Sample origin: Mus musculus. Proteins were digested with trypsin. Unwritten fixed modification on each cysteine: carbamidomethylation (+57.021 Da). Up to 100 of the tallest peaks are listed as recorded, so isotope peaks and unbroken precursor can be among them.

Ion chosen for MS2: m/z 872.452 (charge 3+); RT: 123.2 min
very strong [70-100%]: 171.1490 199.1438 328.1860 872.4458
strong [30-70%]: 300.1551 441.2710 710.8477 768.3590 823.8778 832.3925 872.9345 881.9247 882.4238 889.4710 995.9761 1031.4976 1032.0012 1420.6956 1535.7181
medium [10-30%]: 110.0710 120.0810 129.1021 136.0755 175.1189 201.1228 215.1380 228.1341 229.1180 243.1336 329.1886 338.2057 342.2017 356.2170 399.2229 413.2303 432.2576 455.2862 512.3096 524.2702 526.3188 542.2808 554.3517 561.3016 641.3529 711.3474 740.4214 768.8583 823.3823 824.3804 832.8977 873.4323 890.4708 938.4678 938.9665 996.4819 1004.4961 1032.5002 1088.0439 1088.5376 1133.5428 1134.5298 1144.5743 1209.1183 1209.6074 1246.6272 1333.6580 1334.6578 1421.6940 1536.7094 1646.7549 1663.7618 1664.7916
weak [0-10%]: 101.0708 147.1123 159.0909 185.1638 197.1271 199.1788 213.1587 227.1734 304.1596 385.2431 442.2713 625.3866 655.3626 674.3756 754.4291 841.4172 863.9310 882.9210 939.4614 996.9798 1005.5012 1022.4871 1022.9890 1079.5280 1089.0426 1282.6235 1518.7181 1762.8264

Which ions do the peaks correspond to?
m/z 101.0708: imm(Q)
m/z 171.1490: a(2)
m/z 175.1189: y(1)
m/z 185.1638: int(IV-28)
m/z 199.1438: b(2)
m/z 199.1788: int(LL-28)
m/z 201.1228: int(SL)
m/z 213.1587: int(IV)
m/z 215.1380: int(EL-28)
m/z 227.1734: int(LL)
m/z 228.1341: int(VQ)
m/z 229.1180: int(VE)
m/z 243.1336: int(EL)
m/z 300.1551: int(LAD)
m/z 304.1596: y(2)
m/z 328.1860: b(3)
m/z 329.1886: b(3) M+1
m/z 338.2057: int(ELL-18)
m/z 342.2017: int(VEL)
m/z 356.2170: int(ELL)
m/z 399.2229: int(ADIV)
m/z 432.2576: y(3)
m/z 441.2710: b(4)
m/z 442.2713: b(4) M+1
m/z 455.2862: int(VELL)
m/z 554.3517: b(5)
m/z 561.3016: y(4)
m/z 625.3866: b(6)
m/z 674.3756: y(5)
m/z 710.8477: y(12)^2
m/z 711.3474: y(12)^2 M+1
m/z 740.4214: b(7)
m/z 768.3590: y(13)^2
m/z 768.8583: y(13)^2 M+1
m/z 823.3823: y(14)-18^2
m/z 823.8778: y(14)-17^2
m/z 824.3804: y(14)-17^2 M+1
m/z 832.3925: y(14)^2
m/z 832.8977: y(14)^2 M+1
m/z 872.4458: prec^3
m/z 881.9247: y(15)^2
m/z 882.4238: y(15)^2 M+1
m/z 882.9210: y(15)^2 M+2
m/z 889.4710: y(7)
m/z 890.4708: y(7) M+1
m/z 938.4678: y(16)^2
m/z 938.9665: y(16)^2 M+1
m/z 939.4614: y(16)^2 M+2
m/z 995.9761: y(17)^2
m/z 996.4819: y(17)^2 M+1
m/z 996.9798: y(17)^2 M+2
m/z 1004.4961: y(8)
m/z 1005.5012: y(8) M+1
m/z 1022.4871: y(18)-18^2
m/z 1022.9890: y(18)-17^2
m/z 1031.4976: y(18)^2
m/z 1032.0012: y(18)^2 M+1
m/z 1032.5002: y(18)^2 M+2
m/z 1079.5280: y(19)-17^2
m/z 1088.0439: y(19)^2
m/z 1088.5376: y(19)^2 M+1
m/z 1089.0426: y(19)^2 M+2
m/z 1133.5428: y(9)
m/z 1144.5743: y(20)^2
m/z 1209.1183: y(21)^2
m/z 1246.6272: y(10)
m/z 1333.6580: y(11)
m/z 1334.6578: y(11) M+1
m/z 1420.6956: y(12)
m/z 1421.6940: y(12) M+1
m/z 1535.7181: y(13)
m/z 1536.7094: y(13) M+1
m/z 1646.7549: y(14)-17
m/z 1663.7618: y(14)
m/z 1762.8264: y(15)

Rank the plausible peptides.
1) VVELLADIVQN[Deamidated]SSLEDSQIEKER: 99%

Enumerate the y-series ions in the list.
y1, y2, y3, y4, y5, y7, y8, y9, y10, y11, y12, y13, y14, y15, y16, y17, y18, y19, y20 and y21.

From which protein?
Cytochrome b-c1 complex subunit 1, mitochondrial (Uqcrc1, Q9CZ13), residues 143 to 165.

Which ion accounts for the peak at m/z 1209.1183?
m/z 1209.1183 = y(21)^2; the last 21 residues (ELLADIVQNSSLEDSQIEKER), charge 2+.

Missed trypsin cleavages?
Yes: after K21 (1 in all).